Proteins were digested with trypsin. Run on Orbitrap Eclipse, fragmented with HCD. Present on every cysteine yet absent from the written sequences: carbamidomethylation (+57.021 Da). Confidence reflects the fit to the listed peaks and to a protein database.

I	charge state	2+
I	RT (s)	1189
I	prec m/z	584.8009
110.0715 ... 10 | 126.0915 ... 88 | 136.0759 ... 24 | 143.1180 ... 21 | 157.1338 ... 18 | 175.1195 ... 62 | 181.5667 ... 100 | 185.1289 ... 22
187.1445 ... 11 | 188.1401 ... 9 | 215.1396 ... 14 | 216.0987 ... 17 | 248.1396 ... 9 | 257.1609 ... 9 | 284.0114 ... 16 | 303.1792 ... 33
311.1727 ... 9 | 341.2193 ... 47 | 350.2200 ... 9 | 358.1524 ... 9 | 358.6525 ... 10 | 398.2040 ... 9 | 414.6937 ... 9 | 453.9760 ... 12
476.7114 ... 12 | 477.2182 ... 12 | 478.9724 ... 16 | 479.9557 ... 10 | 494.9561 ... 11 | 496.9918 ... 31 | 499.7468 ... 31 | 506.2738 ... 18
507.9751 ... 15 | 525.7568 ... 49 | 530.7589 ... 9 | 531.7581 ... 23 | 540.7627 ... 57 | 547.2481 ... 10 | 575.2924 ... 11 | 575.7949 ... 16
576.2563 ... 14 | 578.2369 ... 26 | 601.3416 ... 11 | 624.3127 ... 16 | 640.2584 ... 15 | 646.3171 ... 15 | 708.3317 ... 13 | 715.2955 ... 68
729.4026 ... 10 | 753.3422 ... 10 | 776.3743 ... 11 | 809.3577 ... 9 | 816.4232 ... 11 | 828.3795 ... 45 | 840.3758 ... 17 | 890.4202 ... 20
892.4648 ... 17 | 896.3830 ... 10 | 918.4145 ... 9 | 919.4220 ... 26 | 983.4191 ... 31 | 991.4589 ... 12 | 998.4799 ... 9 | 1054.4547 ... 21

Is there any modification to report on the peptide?
Yes, it bears acetylation on K3.

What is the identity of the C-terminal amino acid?
The residue is arginine (R).

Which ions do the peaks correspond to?
y1	175.1195
y3	303.1792
y5	578.2369
y6	715.2955
y6 2+	358.1524
y7	828.3795
y7 2+	414.6937
y8	998.4799
y8 2+	499.7468
b3	341.2193
a2	143.1180
prec-H2O 2+	575.7949
H immonium	110.0715
K(ac)-NH3 immonium	126.0915

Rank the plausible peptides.
GLK(ac)LHCDGAR (prob. 0.99)

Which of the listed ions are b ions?
b3.

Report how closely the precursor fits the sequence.
The mass error is +4.6 ppm, as the calculated m/z is 584.7982.

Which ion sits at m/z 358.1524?
m/z 358.1524 is identified as y6 2+, representing the last 6 residues (HCDGAR), charge 2+.

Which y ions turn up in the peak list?
y1, y3, y5, y6, y7 and y8.